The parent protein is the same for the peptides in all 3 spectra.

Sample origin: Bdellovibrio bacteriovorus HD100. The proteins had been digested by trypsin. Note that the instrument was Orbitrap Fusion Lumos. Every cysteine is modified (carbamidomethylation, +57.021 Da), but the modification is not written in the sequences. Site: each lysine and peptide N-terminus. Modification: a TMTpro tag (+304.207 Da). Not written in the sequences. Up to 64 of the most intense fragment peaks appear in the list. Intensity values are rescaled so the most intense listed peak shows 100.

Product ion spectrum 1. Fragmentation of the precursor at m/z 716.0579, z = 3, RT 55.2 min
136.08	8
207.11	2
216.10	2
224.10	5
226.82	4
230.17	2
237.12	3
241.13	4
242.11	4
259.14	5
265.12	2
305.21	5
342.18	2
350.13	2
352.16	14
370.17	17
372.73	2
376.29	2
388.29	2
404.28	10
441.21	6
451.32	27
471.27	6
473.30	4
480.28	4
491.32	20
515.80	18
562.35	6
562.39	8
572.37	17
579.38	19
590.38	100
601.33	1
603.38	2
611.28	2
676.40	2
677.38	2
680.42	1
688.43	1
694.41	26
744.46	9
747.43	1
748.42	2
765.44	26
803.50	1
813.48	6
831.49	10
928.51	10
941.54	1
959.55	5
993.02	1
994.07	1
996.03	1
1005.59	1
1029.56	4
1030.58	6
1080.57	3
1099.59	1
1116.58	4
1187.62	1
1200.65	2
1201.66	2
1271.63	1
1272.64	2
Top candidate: VSVPGSQASTYADQK
Certainty: 99%
Fragment annotation: immonium Y at 136.08; SQ internal at 216.10; PGS-H2O internal at 224.10; TY-CO internal at 237.12; PGS internal at 242.11; TY internal at 265.12; whole tag at 305.21; YAD internal at 350.13; PGSQ internal at 370.17; a1 at 376.29; b1 at 404.28; PGSQA internal at 441.21; y1 at 451.32; b2-H2O at 473.30; b2 at 491.32; y2-NH3 at 562.35; a3 at 562.39; b3-H2O at 572.37; y2 at 579.38; b3 at 590.38; y3-H2O at 676.40; y3-NH3 at 677.38; y3 at 694.41; b5 at 744.46; y4-H2O at 747.43; y4-NH3 at 748.42; y4 at 765.44; a6 at 803.50; b6-H2O at 813.48; b6 at 831.49; y5 at 928.51; b7-H2O at 941.54; b7 at 959.55; y6 at 1029.56; b8 at 1030.58; y7 at 1116.58; y8 at 1187.62; b10-H2O at 1200.65; b10-H2O isotope at 1201.66

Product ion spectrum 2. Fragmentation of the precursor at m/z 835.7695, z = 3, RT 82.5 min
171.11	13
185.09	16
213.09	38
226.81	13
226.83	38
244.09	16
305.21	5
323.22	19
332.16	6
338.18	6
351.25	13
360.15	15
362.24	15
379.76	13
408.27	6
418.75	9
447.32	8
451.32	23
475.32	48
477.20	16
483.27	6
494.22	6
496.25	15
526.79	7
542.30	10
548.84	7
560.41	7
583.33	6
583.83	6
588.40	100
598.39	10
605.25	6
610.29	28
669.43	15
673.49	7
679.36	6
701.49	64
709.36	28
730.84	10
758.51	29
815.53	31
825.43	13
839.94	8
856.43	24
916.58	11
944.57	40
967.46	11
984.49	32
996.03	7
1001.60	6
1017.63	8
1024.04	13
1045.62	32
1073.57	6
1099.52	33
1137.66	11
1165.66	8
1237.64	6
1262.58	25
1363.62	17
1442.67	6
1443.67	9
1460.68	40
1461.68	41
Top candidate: GILLGGETPTYDQFVNGTYR
Certainty: 99%
Fragment annotation: LG internal at 171.11; DQ internal at 244.09; whole tag at 305.21; y2 at 338.18; b1 at 362.24; a2 at 447.32; b2 at 475.32; PTYD internal at 477.20; y4 at 496.25; a3 at 560.41; b3 at 588.40; PTYDQ internal at 605.25; y5 at 610.29; a4 at 673.49; b4 at 701.49; y6 at 709.36; y12++ at 730.84; b5 at 758.51; b6 at 815.53; y7 at 856.43; a7 at 916.58; b7 at 944.57; y8-NH3 at 967.46; y8 at 984.49; a8 at 1017.63; b8 at 1045.62; y9 at 1099.52; y10 at 1262.58; y11 at 1363.62; y12-H2O at 1442.67; y12-H2O isotope at 1443.67; y12 at 1460.68; y12 isotope at 1461.68

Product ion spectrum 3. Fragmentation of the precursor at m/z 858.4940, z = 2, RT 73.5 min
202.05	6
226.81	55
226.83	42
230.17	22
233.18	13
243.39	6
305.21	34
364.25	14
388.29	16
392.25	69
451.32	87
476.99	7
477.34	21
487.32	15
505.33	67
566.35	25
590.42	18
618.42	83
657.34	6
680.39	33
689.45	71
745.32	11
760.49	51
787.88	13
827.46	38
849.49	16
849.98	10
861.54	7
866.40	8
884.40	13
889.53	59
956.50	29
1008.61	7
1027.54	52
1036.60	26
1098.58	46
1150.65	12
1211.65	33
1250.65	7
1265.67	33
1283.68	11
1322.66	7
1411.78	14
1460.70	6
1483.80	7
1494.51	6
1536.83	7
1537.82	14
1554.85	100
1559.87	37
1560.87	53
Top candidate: SILAAEFNDK
Certainty: 99%
Fragment annotation: whole tag at 305.21; a1 at 364.25; b1 at 392.25; y1 at 451.32; a2 at 477.34; b2-H2O at 487.32; b2 at 505.33; y2 at 566.35; a3 at 590.42; b3 at 618.42; y3 at 680.39; b4 at 689.45; b5 at 760.49; y4 at 827.46; precursor-H2O++ at 849.49; precursor-NH3++ at 849.98; a6 at 861.54; b6 at 889.53; y5 at 956.50; a7 at 1008.61; y6 at 1027.54; b7 at 1036.60; y7 at 1098.58; b8 at 1150.65; y8 at 1211.65; b9 at 1265.67

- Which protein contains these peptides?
  Uncharacterized protein (Bd1448, Q6MN17).

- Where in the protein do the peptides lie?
  GILLGGETPTYDQFVNGTYR (196-215), SILAAEFNDK (402-411), VSVPGSQASTYADQK (731-745).

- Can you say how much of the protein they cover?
  They cover 45 of 943 residues (5%).